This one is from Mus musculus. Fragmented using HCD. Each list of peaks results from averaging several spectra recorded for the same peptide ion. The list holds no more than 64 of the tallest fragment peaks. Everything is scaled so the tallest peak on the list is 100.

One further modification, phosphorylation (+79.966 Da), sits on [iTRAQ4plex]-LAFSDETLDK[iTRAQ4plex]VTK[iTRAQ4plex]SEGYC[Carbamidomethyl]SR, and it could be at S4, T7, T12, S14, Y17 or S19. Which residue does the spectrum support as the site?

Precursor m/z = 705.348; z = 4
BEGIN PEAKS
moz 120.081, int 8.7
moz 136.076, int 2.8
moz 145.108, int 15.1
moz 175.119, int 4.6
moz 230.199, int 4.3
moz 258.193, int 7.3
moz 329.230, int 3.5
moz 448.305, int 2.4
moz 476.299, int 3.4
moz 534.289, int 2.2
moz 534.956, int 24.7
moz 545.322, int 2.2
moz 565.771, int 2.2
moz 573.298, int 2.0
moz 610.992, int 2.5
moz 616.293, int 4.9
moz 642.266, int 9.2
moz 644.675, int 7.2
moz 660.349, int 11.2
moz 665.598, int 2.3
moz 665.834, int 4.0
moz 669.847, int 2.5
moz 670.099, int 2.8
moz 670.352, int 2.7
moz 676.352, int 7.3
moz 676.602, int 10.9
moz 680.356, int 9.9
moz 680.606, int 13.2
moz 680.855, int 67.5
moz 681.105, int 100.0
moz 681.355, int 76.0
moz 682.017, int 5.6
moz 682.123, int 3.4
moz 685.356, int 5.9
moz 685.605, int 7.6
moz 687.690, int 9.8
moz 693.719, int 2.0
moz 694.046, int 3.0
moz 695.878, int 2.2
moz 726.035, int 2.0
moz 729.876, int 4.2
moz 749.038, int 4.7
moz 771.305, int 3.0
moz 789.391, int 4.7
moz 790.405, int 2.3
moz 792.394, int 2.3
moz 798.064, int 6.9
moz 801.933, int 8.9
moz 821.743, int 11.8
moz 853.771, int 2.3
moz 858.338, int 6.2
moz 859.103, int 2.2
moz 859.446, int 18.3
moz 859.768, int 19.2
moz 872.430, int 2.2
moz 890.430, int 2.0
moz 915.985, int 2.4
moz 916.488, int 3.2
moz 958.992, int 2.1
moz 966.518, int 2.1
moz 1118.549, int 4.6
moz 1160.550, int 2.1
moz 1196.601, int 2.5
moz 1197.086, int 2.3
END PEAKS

Placement on S4 fits y14+++ at 644.675, y15+++ at 687.690 and y14++ at 966.518; placement on T7 does not. y11+++ at 534.956, y15+++ at 687.690 and y12++ at 859.446 can be matched with the modification on S4, but not with it on T12. The modification must be on S4, not on S14, to fit y11+++ at 534.956, y15+++ at 687.690 and y12++ at 859.446. The modification is on S4: [iTRAQ4plex]-LAFS[Phospho]DETLDK[iTRAQ4plex]VTK[iTRAQ4plex]SEGYC[Carbamidomethyl]SR.

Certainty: 98%
Identified fragments: 175.119 -> y1, 642.266 -> y5, 771.305 -> y6, 858.338 -> y7, 565.771 -> y8++, 616.293 -> y9++, 665.834 -> y10++, 801.933 -> y11++, 534.956 -> y11+++, 859.446 -> y12++, 573.298 -> y12+++, 915.985 -> y13++, 610.992 -> y13+++, 966.518 -> y14++, 644.675 -> y14+++, 687.690 -> y15+++, 726.035 -> y16+++, 258.193 -> b1, 329.230 -> b2, 476.299 -> b3, 1196.601 -> y18-H3PO4++, 545.322 -> b4-H3PO4, 660.349 -> b5-H3PO4, 789.391 -> b6-H3PO4, 890.430 -> b7-H3PO4, 1118.549 -> b9-H3PO4, 695.878 -> b10-H3PO4++, 230.199 -> a1, 448.305 -> a3, 680.855 -> precursor-H3PO4++++, 120.081 -> immonium F, 136.076 -> immonium Y, 145.108 -> tag ion, 681.105 -> precursor-H3PO4++++ M+1, 681.355 -> precursor-H3PO4++++ M+2, 790.405 -> b6-H3PO4 M+1, 916.488 -> y13++ M+1, 1197.086 -> y18-H3PO4++ M+1